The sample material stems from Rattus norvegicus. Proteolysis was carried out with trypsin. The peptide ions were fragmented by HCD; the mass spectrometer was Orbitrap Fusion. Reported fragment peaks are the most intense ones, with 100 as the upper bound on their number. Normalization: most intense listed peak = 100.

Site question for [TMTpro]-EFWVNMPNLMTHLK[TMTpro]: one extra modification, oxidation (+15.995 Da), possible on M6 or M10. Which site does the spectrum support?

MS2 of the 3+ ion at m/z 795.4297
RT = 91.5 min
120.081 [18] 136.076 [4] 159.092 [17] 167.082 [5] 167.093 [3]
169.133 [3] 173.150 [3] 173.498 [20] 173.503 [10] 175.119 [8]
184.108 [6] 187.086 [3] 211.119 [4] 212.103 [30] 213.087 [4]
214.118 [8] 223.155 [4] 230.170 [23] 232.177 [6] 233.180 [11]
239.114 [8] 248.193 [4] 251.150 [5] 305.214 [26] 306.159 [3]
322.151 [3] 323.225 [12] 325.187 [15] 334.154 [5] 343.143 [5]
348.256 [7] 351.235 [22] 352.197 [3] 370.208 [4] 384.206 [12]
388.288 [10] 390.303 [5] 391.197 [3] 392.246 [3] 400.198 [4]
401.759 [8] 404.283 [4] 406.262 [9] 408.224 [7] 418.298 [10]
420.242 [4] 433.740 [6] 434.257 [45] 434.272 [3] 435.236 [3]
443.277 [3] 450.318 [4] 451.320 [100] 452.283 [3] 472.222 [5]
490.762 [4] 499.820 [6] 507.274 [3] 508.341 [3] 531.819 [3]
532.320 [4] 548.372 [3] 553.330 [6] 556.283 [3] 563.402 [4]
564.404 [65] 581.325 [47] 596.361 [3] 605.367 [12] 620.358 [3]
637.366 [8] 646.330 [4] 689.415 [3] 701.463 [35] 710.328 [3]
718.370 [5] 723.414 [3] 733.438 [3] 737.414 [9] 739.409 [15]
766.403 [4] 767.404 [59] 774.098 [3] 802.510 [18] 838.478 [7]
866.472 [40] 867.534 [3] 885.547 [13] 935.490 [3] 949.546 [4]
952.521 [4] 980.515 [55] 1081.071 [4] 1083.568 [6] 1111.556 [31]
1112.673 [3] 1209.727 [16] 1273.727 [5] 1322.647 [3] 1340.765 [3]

A modification at M10 accounts for y8++ at 637.366, b6+ at 1111.556 and y8+ at 1273.727, whereas one at M6 does not. The peptide is [TMTpro]-EFWVNMPNLM[Oxidation]THLK[TMTpro], with the modification on M10.

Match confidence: confident
Peak labels:
120.081	imm(F)
159.092	imm(W)
184.108	internal PN-CO
211.119	internal TH-CO
212.103	internal PN
214.118	internal VN
223.155	internal HL-CO
239.114	internal TH
251.150	internal HL
305.214	intact tag
306.159	internal FW-CO
325.187	internal PNL
334.154	internal FW
343.143	internal NMP
351.235	y3++
352.197	internal THL
400.198	internal WVN
401.759	y4++
406.262	a1+
434.257	b1+
451.320	y1+
472.222	internal PNLM[Oxidation]
499.820	y6-CH4SO++
531.819	y6++
532.320	y6++ isotope
553.330	a2+
564.404	y2+
581.325	b2+
605.367	y8-CH4SO++
637.366	y8++
701.463	y3+
710.328	internal PNLM[Oxidation]TH
739.409	a3+
767.404	b3+
774.098	parent-CH4SO+++
802.510	y4+
838.478	a4+
866.472	b4+
885.547	y5-CH4SO+
949.546	y5+
952.521	a5+
980.515	b5+
1083.568	a6+
1111.556	b6+
1112.673	y7-CH4SO+
1209.727	y8-CH4SO+
1273.727	y8+
1322.647	b8+
1340.765	y9-CH4SO+